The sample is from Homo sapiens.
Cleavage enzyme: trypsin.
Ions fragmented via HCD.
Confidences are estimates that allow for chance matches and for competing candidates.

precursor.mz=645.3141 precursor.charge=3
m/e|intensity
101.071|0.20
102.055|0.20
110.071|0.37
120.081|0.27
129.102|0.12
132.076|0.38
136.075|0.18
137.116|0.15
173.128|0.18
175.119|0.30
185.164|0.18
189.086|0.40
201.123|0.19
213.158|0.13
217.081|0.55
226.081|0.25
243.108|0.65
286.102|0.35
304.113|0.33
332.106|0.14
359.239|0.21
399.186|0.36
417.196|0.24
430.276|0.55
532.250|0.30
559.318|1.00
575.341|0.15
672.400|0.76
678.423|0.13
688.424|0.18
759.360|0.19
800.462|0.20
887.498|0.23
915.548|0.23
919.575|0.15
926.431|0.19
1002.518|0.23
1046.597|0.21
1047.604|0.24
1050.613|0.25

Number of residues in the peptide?
It contains 18 residues.

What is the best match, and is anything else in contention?
SESLIDASEDSQLEAAIR
Match probability: 99%

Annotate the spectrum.
imm(Q)	101.07
imm(E)	102.06
int. SL-CO	173.13
y1	175.12
a2	189.09
int. SL	201.12
b2	217.08
b3-H2O	286.10
b3	304.11
int. SED	332.11
y3	359.24
b4-H2O	399.19
b4	417.20
y4	430.28
y5	559.32
y6	672.40
y7	800.46
y8	887.50
y9	1002.52